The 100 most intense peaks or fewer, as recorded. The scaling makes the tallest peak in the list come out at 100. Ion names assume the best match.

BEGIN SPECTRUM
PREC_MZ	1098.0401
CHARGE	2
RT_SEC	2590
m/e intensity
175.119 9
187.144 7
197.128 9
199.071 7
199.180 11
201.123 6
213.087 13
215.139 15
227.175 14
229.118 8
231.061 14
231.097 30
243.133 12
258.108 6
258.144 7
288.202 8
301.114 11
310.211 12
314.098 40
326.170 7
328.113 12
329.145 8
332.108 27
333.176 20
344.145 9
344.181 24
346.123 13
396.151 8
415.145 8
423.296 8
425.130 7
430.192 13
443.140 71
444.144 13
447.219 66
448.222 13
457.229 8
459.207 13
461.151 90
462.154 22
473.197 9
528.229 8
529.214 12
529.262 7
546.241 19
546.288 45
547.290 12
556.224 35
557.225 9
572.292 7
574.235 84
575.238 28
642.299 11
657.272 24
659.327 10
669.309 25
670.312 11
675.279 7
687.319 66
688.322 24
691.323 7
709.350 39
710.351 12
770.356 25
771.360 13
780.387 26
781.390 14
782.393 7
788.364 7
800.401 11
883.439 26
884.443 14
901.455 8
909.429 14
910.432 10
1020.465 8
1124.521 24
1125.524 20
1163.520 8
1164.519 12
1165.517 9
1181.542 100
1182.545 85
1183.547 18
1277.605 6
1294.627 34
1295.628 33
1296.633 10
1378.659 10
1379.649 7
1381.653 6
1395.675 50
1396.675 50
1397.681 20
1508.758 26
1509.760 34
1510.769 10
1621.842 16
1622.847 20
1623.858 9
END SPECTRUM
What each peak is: 187.144 (int(LT-CO)); 197.128 (int(LT-H2O)); 199.180 (int(IL-CO)); 213.087 (int(TE-H2O)); 215.139 (int(LT)); 227.175 (int(IL)); 231.061 (b2); 231.097 (int(TE)); 243.133 (int(EI)); 258.108 (int(QE)); 258.144 (y2-H2O); 301.114 (int(NGE)); 314.098 (b3-H2O); 326.170 (int(TEI-H2O)); 328.113 (int(DTE-H2O)); 329.145 (int(QEA)); 332.108 (b3); 333.176 (y3); 344.181 (int(TEI)); 346.123 (int(DTE)); 430.192 (y4-NH3); 443.140 (b4-H2O); 444.144 (b4-H2O M+1); 447.219 (y4); 448.222 (y4 M+1); 459.207 (int(DTEI)); 461.151 (b4); 462.154 (b4 M+1); 529.262 (y5-NH3); 546.241 (a5); 546.288 (y5); 547.290 (y5 M+1); 556.224 (b5-H2O); 557.225 (b5-H2O M+1); 574.235 (b5); 575.238 (b5 M+1); 659.327 (a6); 669.309 (b6-H2O); 670.312 (b6-H2O M+1); 687.319 (b6); 688.322 (b6 M+1); 709.350 (y6); 710.351 (y6 M+1); 780.387 (y7); 781.390 (y7 M+1); 782.393 (y7 M+2); 800.401 (b7); 883.439 (b8-H2O); 884.443 (b8-H2O M+1); 901.455 (b8); 909.429 (y8); 910.432 (y8 M+1); 1020.465 (y9-NH3); 1124.521 (y10); 1125.524 (y10 M+1); 1164.519 (y11-NH3); 1165.517 (y11-NH3 M+1); 1181.542 (y11); 1182.545 (y11 M+1); 1183.547 (y11 M+2); 1277.605 (y12-NH3); 1294.627 (y12); 1295.628 (y12 M+1); 1296.633 (y12 M+2); 1378.659 (y13-NH3); 1395.675 (y13); 1396.675 (y13 M+1); 1397.681 (y13 M+2); 1508.758 (y14); 1509.760 (y14 M+1); 1510.769 (y14 M+2); 1621.842 (y15); 1622.847 (y15 M+1); 1623.858 (y15 M+2)
Matches:
1. DDTEILLTIGSQEAYVNGEK: 0.99
PTMs: none
Bonds covered: 15 of 19
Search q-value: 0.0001
Species: Acetivibrio thermocellus
Order not fixed by the main ion series: S11-Q12, G18-K20

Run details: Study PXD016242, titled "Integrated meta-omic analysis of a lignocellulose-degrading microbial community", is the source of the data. Conditions of this sample: organism: SEM1b microbial consortium (Ruminiclostridium thermocellum, Coprothermobacter proteolyticus, Methanothermobacter thermautotrophicus and others); material: cells from culture; medium: spruce cellulose medium; time: 18 h. The digest was prepared with trypsin. How were the spectra acquired? On Q Exactive, using HCD.